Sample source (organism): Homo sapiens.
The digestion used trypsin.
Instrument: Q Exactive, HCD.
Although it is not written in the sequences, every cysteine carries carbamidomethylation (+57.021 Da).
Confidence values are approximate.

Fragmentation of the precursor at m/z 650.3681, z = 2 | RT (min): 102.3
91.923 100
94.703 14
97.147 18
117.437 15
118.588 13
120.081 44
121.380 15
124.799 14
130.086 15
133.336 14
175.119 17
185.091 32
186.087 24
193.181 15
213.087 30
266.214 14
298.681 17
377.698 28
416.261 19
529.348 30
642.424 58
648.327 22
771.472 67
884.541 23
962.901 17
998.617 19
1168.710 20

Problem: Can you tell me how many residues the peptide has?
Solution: A total of 11 residues.

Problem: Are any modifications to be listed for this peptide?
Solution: No.

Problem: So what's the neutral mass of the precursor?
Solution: From (m/z − 1.00728) × 2 we get 1298.722 Da.

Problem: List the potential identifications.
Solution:
#1 ETANLELLLQR	confident

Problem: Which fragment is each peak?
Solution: 175.119: y1; 213.087: b2-H2O; 416.261: y3; 529.348: y4; 642.424: y5; 771.472: y6; 884.541: y7; 998.617: y8

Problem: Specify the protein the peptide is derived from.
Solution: Rap guanine nucleotide exchange factor-like 1 (RAPGEFL1, Q9UHV5), residues 461 to 471.

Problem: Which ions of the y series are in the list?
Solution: y1, y3, y4, y5, y6, y7 and y8.